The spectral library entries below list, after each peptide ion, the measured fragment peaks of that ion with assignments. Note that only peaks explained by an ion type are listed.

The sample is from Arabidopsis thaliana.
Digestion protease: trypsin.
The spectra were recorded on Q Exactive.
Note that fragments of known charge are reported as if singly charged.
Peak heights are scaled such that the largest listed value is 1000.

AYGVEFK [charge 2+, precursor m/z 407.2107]
120.081 (rel. 101) <immonium F>
129.102 (rel. 225) <y1-H2O>
130.086 (rel. 81) <y1-NH3>
136.076 (rel. 1000) <immonium Y>
147.113 (rel. 200) <y1>
157.097 (rel. 120) <int GV>
207.113 (rel. 697) <a2>
221.092 (rel. 11) <int YG>
235.107 (rel. 68) <b2>
276.170 (rel. 58) <y2-H2O>
286.139 (rel. 215) <int GVE>
294.181 (rel. 477) <y2>
371.692 (rel. 31) <y6++>
391.197 (rel. 29) <b4>
405.213 (rel. 225) <y3-H2O>
423.223 (rel. 118) <y3>
449.204 (rel. 12) <int YGVE>
522.291 (rel. 39) <y4>
579.313 (rel. 927) <y5>
742.378 (rel. 132) <y6>
Reliability: 99%

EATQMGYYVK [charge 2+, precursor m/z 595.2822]
129.102 (rel. 110) <y1-H2O>
130.086 (rel. 71) <y1-NH3>
136.075 (rel. 78) <immonium Y>
147.112 (rel. 297) <y1>
173.091 (rel. 122) <a2>
183.075 (rel. 104) <b2-H2O>
201.086 (rel. 70) <b2>
246.180 (rel. 80) <y2>
283.138 (rel. 142) <int ATQ-H2O>
284.123 (rel. 71) <b3-H2O>
301.148 (rel. 58) <int ATQ>
384.153 (rel. 155) <int GYY>
409.242 (rel. 154) <y3>
412.182 (rel. 137) <b4-H2O>
486.233 (rel. 86) <y8-H2O++>
629.327 (rel. 744) <y5>
760.366 (rel. 1000) <y6>
871.398 (rel. 224) <y7-NH3>
888.425 (rel. 87) <y7>
989.472 (rel. 257) <y8>
Reliability: 99%

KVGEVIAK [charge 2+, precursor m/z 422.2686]
129.102 (rel. 758) <y1-H2O>
130.086 (rel. 111) <y1-NH3>
147.113 (rel. 201) <y1>
218.150 (rel. 235) <y2>
228.170 (rel. 20) <b2>
285.191 (rel. 18) <b3>
286.139 (rel. 181) <int VGE>
331.234 (rel. 58) <y3>
385.208 (rel. 58) <int VGEV>
397.207 (rel. 23) <b4-NH3>
399.223 (rel. 36) <int GEVI>
430.301 (rel. 23) <y4>
513.302 (rel. 39) <b5>
616.366 (rel. 1000) <y6>
626.385 (rel. 63) <b6>
697.424 (rel. 38) <b7>
715.435 (rel. 651) <y7>
843.529 (rel. 729) <precursor>
Reliability: 99%